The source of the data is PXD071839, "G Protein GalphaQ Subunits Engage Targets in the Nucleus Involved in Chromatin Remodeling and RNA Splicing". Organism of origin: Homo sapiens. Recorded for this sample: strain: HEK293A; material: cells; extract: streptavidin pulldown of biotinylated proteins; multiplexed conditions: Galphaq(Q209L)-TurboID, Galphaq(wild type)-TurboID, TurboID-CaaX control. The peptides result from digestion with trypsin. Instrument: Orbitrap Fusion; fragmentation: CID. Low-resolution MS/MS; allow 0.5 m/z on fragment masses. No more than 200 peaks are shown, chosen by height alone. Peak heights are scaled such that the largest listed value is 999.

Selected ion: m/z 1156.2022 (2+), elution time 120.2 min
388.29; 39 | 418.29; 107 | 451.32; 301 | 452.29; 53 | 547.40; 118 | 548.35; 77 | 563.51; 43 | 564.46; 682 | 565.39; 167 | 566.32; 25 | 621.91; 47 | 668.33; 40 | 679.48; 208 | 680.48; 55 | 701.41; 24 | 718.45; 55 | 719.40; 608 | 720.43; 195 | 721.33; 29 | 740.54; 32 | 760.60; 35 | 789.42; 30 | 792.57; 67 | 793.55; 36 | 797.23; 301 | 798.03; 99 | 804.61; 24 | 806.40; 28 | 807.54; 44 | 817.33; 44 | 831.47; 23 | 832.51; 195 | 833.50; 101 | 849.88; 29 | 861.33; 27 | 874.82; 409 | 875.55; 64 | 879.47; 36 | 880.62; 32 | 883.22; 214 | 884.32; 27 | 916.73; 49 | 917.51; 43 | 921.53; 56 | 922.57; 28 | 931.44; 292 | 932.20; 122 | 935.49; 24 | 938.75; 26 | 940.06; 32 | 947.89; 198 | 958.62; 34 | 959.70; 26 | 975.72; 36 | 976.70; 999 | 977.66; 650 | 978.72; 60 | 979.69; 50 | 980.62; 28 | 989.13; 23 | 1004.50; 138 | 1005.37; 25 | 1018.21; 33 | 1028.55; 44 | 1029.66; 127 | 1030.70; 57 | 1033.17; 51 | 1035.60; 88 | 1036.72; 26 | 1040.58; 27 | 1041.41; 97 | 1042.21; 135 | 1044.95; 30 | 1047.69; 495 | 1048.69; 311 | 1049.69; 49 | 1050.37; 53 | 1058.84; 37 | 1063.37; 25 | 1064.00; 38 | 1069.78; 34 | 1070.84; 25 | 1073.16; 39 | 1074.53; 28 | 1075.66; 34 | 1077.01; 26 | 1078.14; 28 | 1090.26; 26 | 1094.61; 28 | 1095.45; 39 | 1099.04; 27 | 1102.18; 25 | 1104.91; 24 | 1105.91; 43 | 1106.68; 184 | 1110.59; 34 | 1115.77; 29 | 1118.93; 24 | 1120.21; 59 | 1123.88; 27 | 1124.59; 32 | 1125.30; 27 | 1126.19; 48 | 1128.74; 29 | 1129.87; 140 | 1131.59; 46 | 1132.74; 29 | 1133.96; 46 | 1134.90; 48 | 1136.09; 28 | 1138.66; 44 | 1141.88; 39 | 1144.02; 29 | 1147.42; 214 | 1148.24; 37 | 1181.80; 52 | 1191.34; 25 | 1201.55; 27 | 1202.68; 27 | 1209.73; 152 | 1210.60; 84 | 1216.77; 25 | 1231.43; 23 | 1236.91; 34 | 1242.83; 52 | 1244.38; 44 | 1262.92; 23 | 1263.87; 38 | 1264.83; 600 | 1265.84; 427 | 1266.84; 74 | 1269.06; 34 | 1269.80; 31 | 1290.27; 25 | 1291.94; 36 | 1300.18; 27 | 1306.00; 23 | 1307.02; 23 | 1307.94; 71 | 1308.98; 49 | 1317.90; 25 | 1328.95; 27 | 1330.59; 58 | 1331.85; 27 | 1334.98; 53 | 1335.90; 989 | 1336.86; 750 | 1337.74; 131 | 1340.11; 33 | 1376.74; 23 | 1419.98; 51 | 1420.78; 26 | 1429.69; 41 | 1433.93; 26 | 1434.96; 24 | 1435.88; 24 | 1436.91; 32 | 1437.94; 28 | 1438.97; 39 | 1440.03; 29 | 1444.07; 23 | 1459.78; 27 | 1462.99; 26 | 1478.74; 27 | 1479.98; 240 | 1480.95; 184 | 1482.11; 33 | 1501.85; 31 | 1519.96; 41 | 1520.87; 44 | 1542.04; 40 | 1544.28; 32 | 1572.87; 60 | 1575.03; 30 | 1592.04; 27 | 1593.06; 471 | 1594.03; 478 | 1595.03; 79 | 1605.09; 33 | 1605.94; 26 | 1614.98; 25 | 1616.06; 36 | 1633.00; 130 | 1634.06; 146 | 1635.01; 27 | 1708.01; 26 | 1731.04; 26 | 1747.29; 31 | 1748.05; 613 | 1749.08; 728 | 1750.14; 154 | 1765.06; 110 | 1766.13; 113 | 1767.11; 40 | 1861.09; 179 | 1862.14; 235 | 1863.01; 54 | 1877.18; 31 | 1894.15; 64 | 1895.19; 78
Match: (tmtpro)-LEGDIK(tmtpro)APSLDIK(tmtpro) (almost certain)
Mods: a TMTpro tag on the N-terminus, a TMTpro tag on K6 and a TMTpro tag on K13
Molecular formula: C86[13C]21H182N18[15N]6O30
Explained intensity: 67%
Bond coverage: 11 of 12
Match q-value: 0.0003
Taxon: Homo sapiens
Observed mass: 2310.390 Da
Residues whose order the peaks leave open: P8-S9
Ions assigned: 976.70 -> y6, 1335.90 -> b7, 1336.86 -> b7 iso1, 1749.08 -> b11 iso1, 564.46 -> y2, 977.66 -> y6 iso1, 1748.05 -> b11, 719.40 -> b4, 1264.83 -> b6, 1047.69 -> y7, 1594.03 -> y9 iso1, 1593.06 -> y9, 1265.84 -> b6 iso1, 874.82 -> b11(2+), 1048.69 -> y7 iso1, 797.23 -> y9(2+), 451.32 -> y1, 1479.98 -> y8, 1862.14 -> b12 iso1, 883.22 -> y11(2+), 1147.42 -> prec-H2O(2+), 679.48 -> y3, 947.89 -> y12(2+), 720.43 -> b4 iso1, 832.51 -> b5, 1480.95 -> y8 iso1, 1861.09 -> b12, 565.39 -> y2 iso1, 1634.06 -> b10 iso1, 1633.00 -> b10, 1029.66 -> y7-H2O, 547.40 -> b2, 1766.13 -> y11 iso1, 1765.06 -> y11, 418.29 -> b1, 833.50 -> b5 iso1, 1895.19 -> y12 iso1, 792.57 -> y4, 1894.15 -> y12, 680.48 -> y3 iso1, 452.29 -> y1 iso1, 1520.87 -> b9 iso1, 1519.96 -> b9, 793.55 -> y4 iso1, 958.62 -> y6-H2O, 1877.18 -> y12-NH3, 1575.03 -> y9-H2O, 1708.01 -> y10, 1731.04 -> b11-NH3, 1462.99 -> y8-NH3, 1614.98 -> b10-H2O, 1317.90 -> b7-H2O, 701.41 -> b4-H2O, 804.61 -> a5